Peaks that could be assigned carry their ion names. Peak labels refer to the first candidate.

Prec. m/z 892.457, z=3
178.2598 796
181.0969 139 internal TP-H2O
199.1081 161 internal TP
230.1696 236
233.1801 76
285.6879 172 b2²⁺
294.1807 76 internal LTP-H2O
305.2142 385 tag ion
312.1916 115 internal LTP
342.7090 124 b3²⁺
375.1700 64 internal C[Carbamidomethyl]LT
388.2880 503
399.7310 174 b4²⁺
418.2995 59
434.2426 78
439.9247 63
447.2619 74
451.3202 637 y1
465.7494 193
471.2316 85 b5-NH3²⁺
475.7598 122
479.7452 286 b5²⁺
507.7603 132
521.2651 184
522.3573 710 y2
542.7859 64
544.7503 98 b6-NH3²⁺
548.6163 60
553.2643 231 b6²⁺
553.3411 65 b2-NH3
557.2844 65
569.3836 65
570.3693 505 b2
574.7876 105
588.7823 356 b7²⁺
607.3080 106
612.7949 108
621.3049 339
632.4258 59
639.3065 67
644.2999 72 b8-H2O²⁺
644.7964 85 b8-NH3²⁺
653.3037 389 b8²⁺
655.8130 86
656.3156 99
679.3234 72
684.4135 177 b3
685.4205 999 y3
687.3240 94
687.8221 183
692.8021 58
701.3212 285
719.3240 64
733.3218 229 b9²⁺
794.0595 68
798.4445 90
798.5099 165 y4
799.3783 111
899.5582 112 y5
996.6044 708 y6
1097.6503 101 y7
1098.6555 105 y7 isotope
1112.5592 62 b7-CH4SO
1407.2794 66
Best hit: [TMTpro]-KHNNC[Carbamidomethyl]M[Oxidation]AEC[Carbamidomethyl]LTPTIYAK[TMTpro]
Confidence: 65%
Next best: K[TMTpro]HNNC[Carbamidomethyl]M[Oxidation]AEC[Carbamidomethyl]LTPTIYAK[TMTpro] (prob. 35%)
Organism: Mus musculus

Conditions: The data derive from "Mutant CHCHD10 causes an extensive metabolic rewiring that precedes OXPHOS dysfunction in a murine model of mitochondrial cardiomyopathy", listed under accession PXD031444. The sample originates from Mus musculus. Sample conditions: material: heart. Proteins were digested with trypsin. Fragment spectra were generated by HCD and measured on Orbitrap Fusion Lumos.